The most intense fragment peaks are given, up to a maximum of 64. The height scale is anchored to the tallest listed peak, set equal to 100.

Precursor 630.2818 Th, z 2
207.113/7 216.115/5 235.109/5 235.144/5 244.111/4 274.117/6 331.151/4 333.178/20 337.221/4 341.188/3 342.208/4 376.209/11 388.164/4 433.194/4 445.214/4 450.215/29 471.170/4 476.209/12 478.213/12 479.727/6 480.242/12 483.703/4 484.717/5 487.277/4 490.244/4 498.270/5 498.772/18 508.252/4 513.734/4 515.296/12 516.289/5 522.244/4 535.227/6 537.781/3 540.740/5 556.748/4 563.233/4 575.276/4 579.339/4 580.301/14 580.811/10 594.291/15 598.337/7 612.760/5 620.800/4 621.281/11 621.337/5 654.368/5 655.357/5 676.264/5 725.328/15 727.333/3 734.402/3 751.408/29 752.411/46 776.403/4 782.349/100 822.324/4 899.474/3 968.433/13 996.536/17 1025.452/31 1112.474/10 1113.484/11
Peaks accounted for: 333.178 y3, 480.242 y4, 594.291 y5, 725.328 y6, 782.349 y7, 968.433 y8, 484.717 y8++, 1025.452 y9, 1112.474 y10, 556.748 y10++, 235.109 b2, 478.213 b4, 535.227 b5, 476.209 y8-NH3++, 274.117 b3-H2O, 207.113 a2, 450.215 a4, 621.281 parent-H2O++, 388.164 SGWG internal, 1113.484 y10 isotope
Possible identities:
- FSGWGMNFEGK [0.99]
Mods: none
Theoretical neutral mass: 1258.5441 Da
Error: +3.9 ppm
Explained intensity: 51%
Bonds covered: 8 of 10
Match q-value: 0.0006
Precursor neutral mass: 1258.549 Da
Residues the ladder does not order: E9-K11

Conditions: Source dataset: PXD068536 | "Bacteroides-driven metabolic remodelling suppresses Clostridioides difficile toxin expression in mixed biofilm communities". The sample was taken from Phocaeicola dorei CL02T00C15. Sample details: strain: CL02T00C15; medium: SAB+ broth. Proteolytic enzyme: trypsin. Spectrometer: timsTOF Pro.